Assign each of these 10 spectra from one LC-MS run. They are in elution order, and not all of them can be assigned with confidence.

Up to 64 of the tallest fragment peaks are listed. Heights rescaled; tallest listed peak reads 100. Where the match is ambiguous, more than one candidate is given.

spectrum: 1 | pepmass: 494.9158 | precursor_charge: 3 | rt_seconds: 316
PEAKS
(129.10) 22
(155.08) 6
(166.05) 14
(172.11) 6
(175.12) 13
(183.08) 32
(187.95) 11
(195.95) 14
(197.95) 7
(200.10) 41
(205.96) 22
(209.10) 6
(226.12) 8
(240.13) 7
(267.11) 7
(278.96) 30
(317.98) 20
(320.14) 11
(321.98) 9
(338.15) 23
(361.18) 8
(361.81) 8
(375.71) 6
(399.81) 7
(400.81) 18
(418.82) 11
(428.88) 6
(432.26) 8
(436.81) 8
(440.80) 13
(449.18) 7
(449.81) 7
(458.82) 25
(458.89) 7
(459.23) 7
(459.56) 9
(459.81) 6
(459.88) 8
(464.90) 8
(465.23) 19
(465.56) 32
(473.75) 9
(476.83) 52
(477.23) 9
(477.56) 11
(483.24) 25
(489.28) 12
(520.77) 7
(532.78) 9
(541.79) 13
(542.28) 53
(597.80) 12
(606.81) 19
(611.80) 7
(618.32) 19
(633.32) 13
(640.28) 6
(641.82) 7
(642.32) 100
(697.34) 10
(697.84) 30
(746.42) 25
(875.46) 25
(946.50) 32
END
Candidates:
- AQAEHAEKEKE(cam)R (60%)
- AQAEHAEKEK(cam)ER (5%)
- AQAEHAEKE(cam)KER (5%)
Localization is not certain.
Peak identities, taking the likeliest candidate: 172.11 (a2); 175.12 (y1); 183.08 (b2-NH3); 200.10 (b2); 209.10 (HA internal); 267.11 (EH internal); 320.14 (AEH-H2O internal); 338.15 (AEH internal); 361.18 (y2); 473.75 (y7²⁺); 489.28 (y3); 542.28 (y8²⁺); 597.80 (y9-H2O²⁺); 606.81 (y9²⁺); 618.32 (y4); 633.32 (y10-H2O²⁺); 642.32 (y10²⁺); 697.34 (y11-H2O²⁺); 697.84 (y11-NH3²⁺); 746.42 (y5); 875.46 (y6); 946.50 (y7)

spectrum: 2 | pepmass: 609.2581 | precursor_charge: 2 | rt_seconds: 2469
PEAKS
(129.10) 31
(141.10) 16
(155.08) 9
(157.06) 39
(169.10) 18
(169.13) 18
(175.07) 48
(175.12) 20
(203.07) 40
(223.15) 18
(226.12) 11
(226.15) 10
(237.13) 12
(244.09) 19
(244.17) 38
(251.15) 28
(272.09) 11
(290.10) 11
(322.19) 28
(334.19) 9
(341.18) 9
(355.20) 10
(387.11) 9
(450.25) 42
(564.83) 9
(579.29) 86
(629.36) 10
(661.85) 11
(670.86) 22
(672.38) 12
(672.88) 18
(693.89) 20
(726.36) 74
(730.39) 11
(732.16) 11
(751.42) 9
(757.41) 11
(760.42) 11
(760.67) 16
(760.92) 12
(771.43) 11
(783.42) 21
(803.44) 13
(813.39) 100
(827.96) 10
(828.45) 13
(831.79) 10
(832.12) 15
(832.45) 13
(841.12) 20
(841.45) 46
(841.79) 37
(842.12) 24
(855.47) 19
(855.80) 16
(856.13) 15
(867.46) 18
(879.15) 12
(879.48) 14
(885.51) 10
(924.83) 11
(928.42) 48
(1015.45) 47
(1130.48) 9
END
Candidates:
- SS(fo)SDSFEQFR (70%)
- S(fo)SSDSFEQFR (15%)
- (fo)-SSSDSFEQFR (5%)
Localization is not certain.
Peak identities, taking the likeliest candidate: 175.07 (a2); 175.12 (y1); 203.07 (b2); 272.09 (b3-H2O); 290.10 (b3); 322.19 (y2); 387.11 (b4-H2O); 450.25 (y3); 579.29 (y4); 726.36 (y5); 813.39 (y6); 928.42 (y7); 1015.45 (y8); 1130.48 (y9)

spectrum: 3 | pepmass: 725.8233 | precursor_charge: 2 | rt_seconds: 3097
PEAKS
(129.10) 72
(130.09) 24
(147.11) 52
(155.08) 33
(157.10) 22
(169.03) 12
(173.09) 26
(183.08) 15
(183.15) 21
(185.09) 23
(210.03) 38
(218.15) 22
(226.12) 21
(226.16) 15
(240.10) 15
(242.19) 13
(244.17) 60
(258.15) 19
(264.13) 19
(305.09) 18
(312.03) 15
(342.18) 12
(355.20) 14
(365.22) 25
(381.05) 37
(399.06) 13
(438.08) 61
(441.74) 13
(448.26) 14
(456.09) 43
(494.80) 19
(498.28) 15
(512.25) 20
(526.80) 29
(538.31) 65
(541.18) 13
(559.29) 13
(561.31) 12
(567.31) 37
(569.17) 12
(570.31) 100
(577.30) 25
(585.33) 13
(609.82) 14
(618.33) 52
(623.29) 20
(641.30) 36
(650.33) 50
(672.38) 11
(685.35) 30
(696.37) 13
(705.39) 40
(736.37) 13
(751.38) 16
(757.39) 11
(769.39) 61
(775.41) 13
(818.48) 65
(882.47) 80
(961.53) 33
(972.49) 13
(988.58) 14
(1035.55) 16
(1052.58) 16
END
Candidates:
- C(triox)C(cam)SGILKEM(ox)FAK (90%)
Peak identities: 129.10 (y1-H2O); 130.09 (y1-NH3); 147.11 (y1); 218.15 (y2); 242.19 (LK internal); 258.15 (KE internal); 305.09 (C(cam)SG internal); 312.03 (b2); 365.22 (y3); 381.05 (b3-H2O); 399.06 (b3); 438.08 (b4-H2O); 441.74 (y7²⁺); 448.26 (y4-CH4SO); 456.09 (b4); 494.80 (y9-CH4SO²⁺); 498.28 (y8²⁺); 512.25 (y4); 526.80 (y9²⁺); 538.31 (y10-CH4SO²⁺); 541.18 (a5); 561.31 (y10-H2O²⁺); 569.17 (b5); 570.31 (y10²⁺); 577.30 (y5-CH4SO); 618.33 (y11-CH4SO²⁺); 623.29 (y5-H2O); 641.30 (y5); 650.33 (y11²⁺); 705.39 (y6-CH4SO); 751.38 (y6-H2O); 769.39 (y6); 818.48 (y7-CH4SO); 882.47 (y7); 1035.55 (y9-NH3); 1052.58 (y9)

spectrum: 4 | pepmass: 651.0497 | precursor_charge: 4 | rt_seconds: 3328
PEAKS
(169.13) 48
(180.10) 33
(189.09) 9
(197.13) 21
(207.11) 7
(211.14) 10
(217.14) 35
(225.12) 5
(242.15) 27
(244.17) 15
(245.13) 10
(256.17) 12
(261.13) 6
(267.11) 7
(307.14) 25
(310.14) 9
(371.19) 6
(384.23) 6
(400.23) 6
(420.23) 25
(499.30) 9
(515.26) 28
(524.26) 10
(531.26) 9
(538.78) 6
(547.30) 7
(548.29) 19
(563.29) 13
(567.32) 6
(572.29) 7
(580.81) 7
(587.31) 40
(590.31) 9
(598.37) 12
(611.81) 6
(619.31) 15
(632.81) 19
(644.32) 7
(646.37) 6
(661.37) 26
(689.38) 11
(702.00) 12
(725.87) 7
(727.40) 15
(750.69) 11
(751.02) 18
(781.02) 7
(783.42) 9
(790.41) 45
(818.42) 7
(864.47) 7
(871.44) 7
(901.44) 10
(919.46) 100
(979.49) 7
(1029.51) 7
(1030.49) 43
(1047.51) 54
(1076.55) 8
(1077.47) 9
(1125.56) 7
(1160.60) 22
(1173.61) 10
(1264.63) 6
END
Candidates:
- LM(ox)FSNC(cam)YKYNPPDHD(cam)VVAMAR (35%)
Peak identities: 197.13 (b2-CH4SO); 261.13 (b2); 547.30 (y5); 632.81 (y11²⁺); 646.37 (y6); 781.02 (y19³⁺); 818.42 (y7); 1077.47 (b17²⁺); 1264.63 (y11)

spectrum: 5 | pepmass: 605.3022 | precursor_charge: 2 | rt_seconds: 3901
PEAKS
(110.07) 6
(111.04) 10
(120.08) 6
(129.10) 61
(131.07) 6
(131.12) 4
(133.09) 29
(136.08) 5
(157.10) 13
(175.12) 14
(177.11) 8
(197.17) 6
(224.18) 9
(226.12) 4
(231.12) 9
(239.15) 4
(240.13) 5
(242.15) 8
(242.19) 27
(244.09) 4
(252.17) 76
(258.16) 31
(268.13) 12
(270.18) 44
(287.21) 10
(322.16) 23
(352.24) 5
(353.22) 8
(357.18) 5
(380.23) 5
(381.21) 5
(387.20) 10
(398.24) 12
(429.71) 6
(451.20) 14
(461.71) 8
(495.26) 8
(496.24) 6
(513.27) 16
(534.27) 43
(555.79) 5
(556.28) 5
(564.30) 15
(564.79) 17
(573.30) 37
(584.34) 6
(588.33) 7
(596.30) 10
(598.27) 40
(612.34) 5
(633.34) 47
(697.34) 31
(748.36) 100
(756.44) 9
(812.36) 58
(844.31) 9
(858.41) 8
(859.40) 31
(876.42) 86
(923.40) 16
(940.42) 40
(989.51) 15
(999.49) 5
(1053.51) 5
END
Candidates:
- (fo)-KLQDVFEM(ox)R (80%)
- K(fo)LQDVFEM(ox)R (10%)
Localization is not certain.
Peak identities, taking the likeliest candidate: 120.08 (imm F); 129.10 (a1); 157.10 (b1); 175.12 (y1); 242.15 (LQ internal); 242.19 (a2); 244.09 (QD internal); 252.17 (b2-H2O); 258.16 (y2-CH4SO); 270.18 (b2); 322.16 (y2); 357.18 (LQD internal); 380.23 (b3-H2O); 381.21 (b3-NH3); 387.20 (y3-CH4SO); 398.24 (b3); 451.20 (y3); 461.71 (y7-H2O²⁺); 495.26 (b4-H2O); 496.24 (b4-NH3); 513.27 (b4); 534.27 (y4-CH4SO); 573.30 (prec-CH4SO²⁺); 584.34 (a5); 596.30 (prec-H2O²⁺); 598.27 (y4); 612.34 (b5); 633.34 (y5-CH4SO); 697.34 (y5); 748.36 (y6-CH4SO); 812.36 (y6); 876.42 (y7-CH4SO); 923.40 (y7-NH3); 940.42 (y7); 989.51 (y8-CH4SO); 1053.51 (y8)

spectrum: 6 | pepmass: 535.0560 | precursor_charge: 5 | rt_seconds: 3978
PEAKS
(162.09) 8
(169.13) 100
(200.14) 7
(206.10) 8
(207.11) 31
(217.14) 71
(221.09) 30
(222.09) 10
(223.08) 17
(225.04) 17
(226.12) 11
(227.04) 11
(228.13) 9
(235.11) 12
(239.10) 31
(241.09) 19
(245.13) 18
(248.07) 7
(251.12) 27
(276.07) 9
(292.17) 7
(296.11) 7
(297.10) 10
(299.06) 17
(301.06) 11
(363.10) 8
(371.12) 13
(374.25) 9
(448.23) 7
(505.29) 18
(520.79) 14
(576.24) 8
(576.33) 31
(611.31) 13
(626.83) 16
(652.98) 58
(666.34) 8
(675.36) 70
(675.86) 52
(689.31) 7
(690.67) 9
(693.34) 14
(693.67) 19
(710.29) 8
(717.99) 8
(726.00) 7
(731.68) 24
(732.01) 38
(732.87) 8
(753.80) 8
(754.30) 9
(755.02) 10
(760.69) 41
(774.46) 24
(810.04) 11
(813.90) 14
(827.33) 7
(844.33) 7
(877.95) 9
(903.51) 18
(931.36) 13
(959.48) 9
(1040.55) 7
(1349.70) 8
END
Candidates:
- LMFSN(deam)C(cam)YKYNPPDHEVVAMARK (95%)
Peak identities: 217.14 (a2); 245.13 (b2); 363.10 (SN(deam)C(cam) internal); 374.25 (y3); 505.29 (y4); 520.79 (y9²⁺); 576.24 (PPDHE internal); 576.33 (y5); 626.83 (y11²⁺); 666.34 (y12-H2O²⁺); 675.36 (y12²⁺); 693.34 (y17³⁺); 693.67 (y17³⁺ 13C); 731.68 (y18³⁺); 732.01 (y18³⁺ 13C); 760.69 (y19³⁺); 774.46 (y7); 813.90 (y14²⁺); 877.95 (y15²⁺); 903.51 (y8); 959.48 (y16²⁺); 1349.70 (y12)

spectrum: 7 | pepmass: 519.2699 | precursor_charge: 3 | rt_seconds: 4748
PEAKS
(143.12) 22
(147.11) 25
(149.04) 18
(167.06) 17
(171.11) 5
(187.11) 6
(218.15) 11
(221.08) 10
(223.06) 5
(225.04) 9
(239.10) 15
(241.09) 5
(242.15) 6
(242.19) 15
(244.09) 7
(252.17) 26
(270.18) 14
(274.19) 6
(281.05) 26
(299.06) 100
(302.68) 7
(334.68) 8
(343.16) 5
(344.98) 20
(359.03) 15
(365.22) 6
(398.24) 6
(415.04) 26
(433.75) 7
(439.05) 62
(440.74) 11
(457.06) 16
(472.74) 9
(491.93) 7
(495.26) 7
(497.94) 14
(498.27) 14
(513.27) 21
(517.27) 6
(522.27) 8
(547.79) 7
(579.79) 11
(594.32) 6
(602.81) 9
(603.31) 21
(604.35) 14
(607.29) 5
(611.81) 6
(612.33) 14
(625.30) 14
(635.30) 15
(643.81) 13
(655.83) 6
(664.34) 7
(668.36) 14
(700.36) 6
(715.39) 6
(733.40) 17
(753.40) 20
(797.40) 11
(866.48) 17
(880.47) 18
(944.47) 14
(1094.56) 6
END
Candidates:
- (fo)-KLQDVFEM(ox)RFAK (75%)
- K(fo)LQDVFEM(ox)RFAK (15%)
Localization is not certain.
Peak identities, taking the likeliest candidate: 147.11 (y1); 218.15 (y2); 242.19 (a2); 252.17 (b2-H2O); 270.18 (b2); 302.68 (y5-CH4SO²⁺); 334.68 (y5²⁺); 343.16 (QDV internal); 365.22 (y3); 398.24 (b3); 440.74 (y7-CH4SO²⁺); 472.74 (y7²⁺); 495.26 (b4-H2O); 497.94 (prec-CH4SO³⁺); 498.27 (prec-CH4SO³⁺ 13C); 513.27 (b4); 522.27 (y8²⁺); 547.79 (y9-CH4SO²⁺); 579.79 (y9²⁺); 594.32 (b5-H2O); 604.35 (y5-CH4SO); 611.81 (y10-CH4SO²⁺); 612.33 (b5); 635.30 (y10-NH3²⁺); 643.81 (y10²⁺); 668.36 (y5); 700.36 (y11²⁺); 733.40 (y6-CH4SO); 797.40 (y6); 880.47 (y7-CH4SO); 944.47 (y7); 1094.56 (y9-CH4SO)

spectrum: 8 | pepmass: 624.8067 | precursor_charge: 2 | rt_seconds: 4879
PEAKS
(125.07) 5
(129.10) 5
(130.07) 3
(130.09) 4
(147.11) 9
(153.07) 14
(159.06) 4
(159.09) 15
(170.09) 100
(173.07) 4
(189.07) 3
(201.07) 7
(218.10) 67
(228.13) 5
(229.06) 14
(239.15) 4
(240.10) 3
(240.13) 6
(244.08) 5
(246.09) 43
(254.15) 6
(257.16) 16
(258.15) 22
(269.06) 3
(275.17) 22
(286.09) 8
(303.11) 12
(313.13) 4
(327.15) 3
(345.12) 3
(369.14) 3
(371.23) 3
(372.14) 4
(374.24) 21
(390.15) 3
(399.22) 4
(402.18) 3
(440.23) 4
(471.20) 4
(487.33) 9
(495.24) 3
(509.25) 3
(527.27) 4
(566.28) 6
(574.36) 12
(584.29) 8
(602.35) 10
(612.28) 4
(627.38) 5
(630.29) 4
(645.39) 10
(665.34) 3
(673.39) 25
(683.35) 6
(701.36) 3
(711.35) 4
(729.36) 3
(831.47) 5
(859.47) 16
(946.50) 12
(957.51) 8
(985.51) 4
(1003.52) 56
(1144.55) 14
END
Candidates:
- NMGSWAS(fo)LVQK (80%)
Peak identities: 129.10 (y1-H2O); 130.09 (y1-NH3); 147.11 (y1); 159.09 (imm W); 189.07 (MG internal); 218.10 (a2); 228.13 (VQ internal); 229.06 (b2-NH3); 246.09 (b2); 257.16 (y2-H2O); 258.15 (y2-NH3); 275.17 (y2); 286.09 (b3-NH3); 303.11 (b3); 372.14 (b4-H2O); 374.24 (y3); 390.15 (b4); 399.22 (AS(fo)LV internal); 402.18 (GSWA internal); 487.33 (y4); 602.35 (y5); 673.39 (y6); 859.47 (y7); 946.50 (y8); 985.51 (y9-H2O); 1003.52 (y9)

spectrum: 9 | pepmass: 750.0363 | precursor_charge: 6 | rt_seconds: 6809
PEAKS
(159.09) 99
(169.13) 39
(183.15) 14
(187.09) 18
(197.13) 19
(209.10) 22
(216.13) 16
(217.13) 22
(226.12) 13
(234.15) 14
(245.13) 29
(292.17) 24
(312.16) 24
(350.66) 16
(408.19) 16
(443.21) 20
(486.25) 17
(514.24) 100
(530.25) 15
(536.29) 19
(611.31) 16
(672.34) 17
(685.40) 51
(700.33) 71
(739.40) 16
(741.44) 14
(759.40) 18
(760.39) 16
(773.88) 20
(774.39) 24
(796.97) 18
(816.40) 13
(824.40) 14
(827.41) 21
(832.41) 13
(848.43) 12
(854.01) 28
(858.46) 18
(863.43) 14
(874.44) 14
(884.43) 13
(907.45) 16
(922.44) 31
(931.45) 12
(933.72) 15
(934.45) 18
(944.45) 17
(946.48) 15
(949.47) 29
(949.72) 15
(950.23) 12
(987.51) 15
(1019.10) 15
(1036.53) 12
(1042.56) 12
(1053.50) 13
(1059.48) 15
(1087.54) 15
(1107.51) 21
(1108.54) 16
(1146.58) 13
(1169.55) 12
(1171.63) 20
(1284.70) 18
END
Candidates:
- HAAYAWPFYKPVDVEALGLHDYC(cam)DIIKHPM(ox)DM(diox)STIKSK (30%)
Peak identities: 159.09 (imm W); 209.10 (b2); 216.13 (y2-H2O); 234.15 (y2); 312.16 (PVD internal); 350.66 (b6²⁺); 408.19 (PFY internal); 443.21 (b4); 486.25 (a5); 514.24 (b5); 536.29 (PFYK internal); 611.31 (PVDVEA internal); 700.33 (b6); 773.88 (b13²⁺); 827.41 (y20³⁺); 944.45 (b8); 1087.54 (y28³⁺); 1107.51 (b9)

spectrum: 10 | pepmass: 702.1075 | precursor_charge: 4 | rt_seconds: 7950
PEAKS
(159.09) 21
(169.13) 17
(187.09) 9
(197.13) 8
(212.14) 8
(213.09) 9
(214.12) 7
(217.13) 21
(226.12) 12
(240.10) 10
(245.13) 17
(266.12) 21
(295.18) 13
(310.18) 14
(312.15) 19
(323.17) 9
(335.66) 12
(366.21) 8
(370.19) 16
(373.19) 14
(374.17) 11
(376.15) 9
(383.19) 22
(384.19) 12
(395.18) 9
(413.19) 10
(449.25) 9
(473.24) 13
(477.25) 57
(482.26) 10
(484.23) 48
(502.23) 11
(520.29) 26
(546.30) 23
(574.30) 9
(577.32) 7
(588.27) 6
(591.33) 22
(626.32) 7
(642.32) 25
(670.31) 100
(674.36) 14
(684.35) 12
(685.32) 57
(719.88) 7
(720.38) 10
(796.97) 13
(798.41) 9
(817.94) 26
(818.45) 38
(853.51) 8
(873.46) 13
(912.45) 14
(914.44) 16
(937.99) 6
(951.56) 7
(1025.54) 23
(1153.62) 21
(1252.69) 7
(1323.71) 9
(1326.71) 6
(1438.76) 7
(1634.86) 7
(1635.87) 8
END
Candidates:
- HQFAWPFQQ(deam)PVDAVKLNLPDYYK (50%)
- HQFAWPFQ(deam)QPVDAVKLNLPDYYK (40%)
Localization is not certain.
Peak identities, taking the likeliest candidate: 159.09 (imm W); 169.13 (PV-CO internal); 197.13 (PV internal); 213.09 (PD internal); 217.13 (PF-CO internal); 245.13 (PF internal); 266.12 (b2); 310.18 (y2); 312.15 (PVD internal); 335.66 (b5²⁺); 373.19 (PFQ internal); 376.15 (PDY internal); 383.19 (PVDA internal); 384.19 (b6²⁺); 395.18 (b3-H2O); 413.19 (b3); 473.24 (y3); 482.26 (PVDAV internal); 484.23 (b4); 502.23 (PFQQ(deam) internal); 577.32 (y9²⁺); 588.27 (y4); 642.32 (a5); 670.31 (b5); 685.32 (y5); 719.88 (y12²⁺); 720.38 (y12²⁺ 13C); 798.41 (y6); 817.94 (y14²⁺); 818.45 (y14²⁺ 13C); 873.46 (y15-H2O²⁺); 912.45 (y7); 914.44 (b7); 937.99 (y16-NH3²⁺); 1025.54 (y8); 1153.62 (y9); 1252.69 (y10); 1323.71 (y11); 1438.76 (y12); 1634.86 (y14); 1635.87 (y14 13C)

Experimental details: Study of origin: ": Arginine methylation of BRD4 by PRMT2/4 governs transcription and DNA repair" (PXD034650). The sample was prepared from Homo sapiens. The sample: strain: HEK293T; material: Myc-BRD4 immunoprecipitate gel band; genotype: overexpression of Myc-BRD4. Protease: trypsin. Which instrument and fragmentation? Orbitrap Fusion Lumos and HCD.